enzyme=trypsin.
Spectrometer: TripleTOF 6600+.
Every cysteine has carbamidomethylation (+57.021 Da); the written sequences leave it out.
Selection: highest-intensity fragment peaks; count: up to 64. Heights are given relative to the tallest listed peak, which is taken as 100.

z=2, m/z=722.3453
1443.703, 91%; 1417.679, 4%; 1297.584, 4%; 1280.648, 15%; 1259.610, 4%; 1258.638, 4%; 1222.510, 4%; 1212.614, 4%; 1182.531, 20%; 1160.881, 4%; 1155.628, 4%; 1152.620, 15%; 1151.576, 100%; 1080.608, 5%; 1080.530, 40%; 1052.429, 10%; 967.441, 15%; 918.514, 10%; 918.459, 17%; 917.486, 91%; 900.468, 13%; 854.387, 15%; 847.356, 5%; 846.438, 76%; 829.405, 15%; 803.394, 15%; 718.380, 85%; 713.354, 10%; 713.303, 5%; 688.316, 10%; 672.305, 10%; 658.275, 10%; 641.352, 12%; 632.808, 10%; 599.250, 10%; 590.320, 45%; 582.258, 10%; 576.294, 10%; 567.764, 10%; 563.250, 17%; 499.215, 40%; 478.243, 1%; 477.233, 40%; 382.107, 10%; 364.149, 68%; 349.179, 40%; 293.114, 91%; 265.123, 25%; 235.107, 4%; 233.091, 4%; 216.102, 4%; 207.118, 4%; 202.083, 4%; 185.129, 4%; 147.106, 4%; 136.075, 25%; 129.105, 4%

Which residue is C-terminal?
R, arginine.

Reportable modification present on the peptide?
No, none.

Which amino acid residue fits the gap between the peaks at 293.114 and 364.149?
Peak-to-peak difference 71.035; matches alanine (A), residue mass 71.037.

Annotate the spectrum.
349.179: y3+ +SSR; 477.233: y4+ +Q; 590.320: y5+ +L; 718.380: y6+ +Q; 846.438: y7+ +Q; 917.486: y8+ +A; 1080.530: y9+ +Y; 1151.576: y10+ +A; 576.294: y10++; 1280.648: y11+ +E; 293.114: b2+ +YE; 364.149: b3+ +A; 967.441: b8+; 1182.531: b10+ +QS; 829.405: y7-NH3+; 900.468: y8-NH3+; 265.123: a2+; 713.354: precursor-H2O++; 235.107: internal-AY; 136.075: immonium Y

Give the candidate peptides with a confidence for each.
YEAYAQQLQSSR
Est. probability: 0.99
Other contenders: none found

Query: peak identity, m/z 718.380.
The ion y6+ accounts for m/z 718.380: the last 6 residues (QLQSSR), charge 1+.

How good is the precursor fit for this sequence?
Calc. m/z 722.3468, error -2.0 ppm.

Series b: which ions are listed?
b2, b3, b8 and b10.